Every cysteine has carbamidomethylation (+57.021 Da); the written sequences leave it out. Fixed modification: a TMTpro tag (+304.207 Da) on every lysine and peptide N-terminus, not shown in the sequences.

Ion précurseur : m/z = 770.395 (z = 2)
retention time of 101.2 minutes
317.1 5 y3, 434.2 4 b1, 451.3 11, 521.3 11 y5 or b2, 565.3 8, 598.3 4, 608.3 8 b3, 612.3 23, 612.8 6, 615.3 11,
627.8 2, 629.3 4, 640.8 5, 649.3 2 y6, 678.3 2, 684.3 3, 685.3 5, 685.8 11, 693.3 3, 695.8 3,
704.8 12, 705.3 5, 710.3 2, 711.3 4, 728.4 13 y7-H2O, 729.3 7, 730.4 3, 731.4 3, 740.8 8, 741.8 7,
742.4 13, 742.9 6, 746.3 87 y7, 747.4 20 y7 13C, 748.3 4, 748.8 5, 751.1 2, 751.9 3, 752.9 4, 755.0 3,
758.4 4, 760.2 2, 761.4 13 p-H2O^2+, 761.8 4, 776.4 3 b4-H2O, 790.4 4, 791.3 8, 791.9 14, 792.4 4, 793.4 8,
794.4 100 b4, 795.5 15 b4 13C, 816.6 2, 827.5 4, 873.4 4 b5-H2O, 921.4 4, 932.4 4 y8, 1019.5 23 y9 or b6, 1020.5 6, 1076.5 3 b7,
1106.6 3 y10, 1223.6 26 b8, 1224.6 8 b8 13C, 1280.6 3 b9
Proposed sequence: ESSWPQGFGQL (99%)
Modified residues: only the fixed ones; Theoretical neutral mass: 1538.7690 Da; Share of listed intensity explained: 58%; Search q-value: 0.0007; Cleavage: one end was not made by the enzyme; Residues whose order the peaks leave open: Q6-G7, Q10-L11

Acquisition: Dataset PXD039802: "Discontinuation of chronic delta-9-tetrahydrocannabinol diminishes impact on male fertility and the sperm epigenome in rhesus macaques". Material from Macaca mulatta was analysed. Recorded for this sample: run type: fraction series; material: seminal fluid; mixed conditions: pre-THC, moderate THC, heavy THC and post-discontinuation samples plus pooled reference. The sample was digested using trypsin. MS/MS acquired on Orbitrap Fusion. MS2 resolution: low (0.5 m/z tolerance).